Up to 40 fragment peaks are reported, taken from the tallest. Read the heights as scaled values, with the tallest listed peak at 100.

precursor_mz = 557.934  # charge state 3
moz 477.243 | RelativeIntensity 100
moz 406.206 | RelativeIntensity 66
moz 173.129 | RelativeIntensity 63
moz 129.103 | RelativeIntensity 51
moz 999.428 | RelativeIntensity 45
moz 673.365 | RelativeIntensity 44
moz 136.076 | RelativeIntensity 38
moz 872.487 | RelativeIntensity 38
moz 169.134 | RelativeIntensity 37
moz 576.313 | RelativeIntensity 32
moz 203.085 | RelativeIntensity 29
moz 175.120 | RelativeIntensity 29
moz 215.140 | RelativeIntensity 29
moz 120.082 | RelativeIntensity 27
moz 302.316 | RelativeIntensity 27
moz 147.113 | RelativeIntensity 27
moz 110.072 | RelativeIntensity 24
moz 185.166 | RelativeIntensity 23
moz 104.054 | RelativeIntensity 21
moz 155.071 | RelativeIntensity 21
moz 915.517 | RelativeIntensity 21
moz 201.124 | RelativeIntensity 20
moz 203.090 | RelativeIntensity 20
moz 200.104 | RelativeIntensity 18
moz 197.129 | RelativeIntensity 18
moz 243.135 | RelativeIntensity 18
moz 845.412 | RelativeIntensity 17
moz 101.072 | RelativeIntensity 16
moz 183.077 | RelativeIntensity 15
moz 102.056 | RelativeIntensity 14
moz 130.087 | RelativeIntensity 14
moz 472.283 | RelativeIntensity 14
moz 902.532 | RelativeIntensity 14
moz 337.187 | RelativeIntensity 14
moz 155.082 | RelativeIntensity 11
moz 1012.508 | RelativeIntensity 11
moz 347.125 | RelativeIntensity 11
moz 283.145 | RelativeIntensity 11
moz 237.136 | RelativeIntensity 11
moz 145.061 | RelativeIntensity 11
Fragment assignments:
- y1, 175.120
- y4, 406.206
- y5, 477.243
- y6, 576.313
- y7, 673.365
- y7(2+), 337.187
- y9, 845.412
- b8, 999.428
- internal GS, 145.061
- internal GP, 155.082
- internal PV-CO, 169.134
- internal PV, 197.129
- immonium Q, 101.072
- immonium E, 102.056
- immonium M, 104.054
- immonium F, 120.082
- immonium Y, 136.076
Possible sequences: {"KFYEQMN[Deamidated]GPVAGSSR": 0.85}
Modified residues: deamidation on N7; Stretches of unproven order: K1-M6, N7-G8, G12-S14

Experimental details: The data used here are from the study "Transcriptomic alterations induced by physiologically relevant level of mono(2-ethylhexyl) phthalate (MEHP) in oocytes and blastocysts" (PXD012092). The sample was obtained from Bos taurus. The sample: material: in vitro matured oocytes (pool of 200). The protease here was trypsin. Instrument = Q Exactive.